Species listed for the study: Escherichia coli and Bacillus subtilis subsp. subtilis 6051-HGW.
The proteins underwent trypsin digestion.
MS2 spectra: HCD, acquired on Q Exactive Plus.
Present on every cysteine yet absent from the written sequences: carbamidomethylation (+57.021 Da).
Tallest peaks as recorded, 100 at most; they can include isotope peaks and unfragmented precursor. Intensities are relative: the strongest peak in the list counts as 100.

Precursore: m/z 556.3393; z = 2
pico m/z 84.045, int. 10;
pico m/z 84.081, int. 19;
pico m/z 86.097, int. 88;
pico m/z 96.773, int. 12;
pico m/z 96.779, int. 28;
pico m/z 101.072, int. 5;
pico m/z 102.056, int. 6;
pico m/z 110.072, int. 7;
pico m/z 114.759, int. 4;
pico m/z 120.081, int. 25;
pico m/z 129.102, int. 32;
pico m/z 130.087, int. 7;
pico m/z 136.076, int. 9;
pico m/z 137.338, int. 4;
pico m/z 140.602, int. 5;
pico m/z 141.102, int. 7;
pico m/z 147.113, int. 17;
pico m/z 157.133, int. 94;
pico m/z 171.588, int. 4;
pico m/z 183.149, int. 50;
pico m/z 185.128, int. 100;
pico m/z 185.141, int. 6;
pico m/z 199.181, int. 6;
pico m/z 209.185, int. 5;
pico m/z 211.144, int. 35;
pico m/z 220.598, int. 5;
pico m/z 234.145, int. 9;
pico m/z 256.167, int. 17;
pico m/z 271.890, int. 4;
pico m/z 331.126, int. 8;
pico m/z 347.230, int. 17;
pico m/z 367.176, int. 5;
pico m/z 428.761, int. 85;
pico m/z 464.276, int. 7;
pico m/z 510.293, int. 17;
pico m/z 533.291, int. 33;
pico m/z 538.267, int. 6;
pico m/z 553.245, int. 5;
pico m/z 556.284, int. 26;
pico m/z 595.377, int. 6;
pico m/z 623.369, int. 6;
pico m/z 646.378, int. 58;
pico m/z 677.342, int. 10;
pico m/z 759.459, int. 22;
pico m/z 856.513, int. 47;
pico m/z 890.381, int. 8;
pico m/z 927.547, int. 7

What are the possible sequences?
ALAPILGEISK
Certainty: 99%

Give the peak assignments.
{"147.113": "y1+", "234.145": "y2+", "347.230": "y3+", "533.291": "y5+", "646.378": "y6+", "759.459": "y7+", "856.513": "y8+", "428.761": "y8++", "927.547": "y9+", "464.276": "y9++", "185.128": "b2+", "256.167": "b3+", "129.102": "y1-H2O+", "130.087": "y1-NH3+", "157.133": "a2+", "183.149": "int(PI-CO)", "211.144": "int(PI)", "510.293": "int(PILGE)", "84.045": "imm E-H2O", "84.081": "imm K-NH3", "86.097": "imm L/I", "102.056": "imm E"}

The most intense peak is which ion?
m/z 185.128, ion b2+, the first 2 residues (AL), charge 1+.

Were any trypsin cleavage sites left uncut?
Zero missed sites.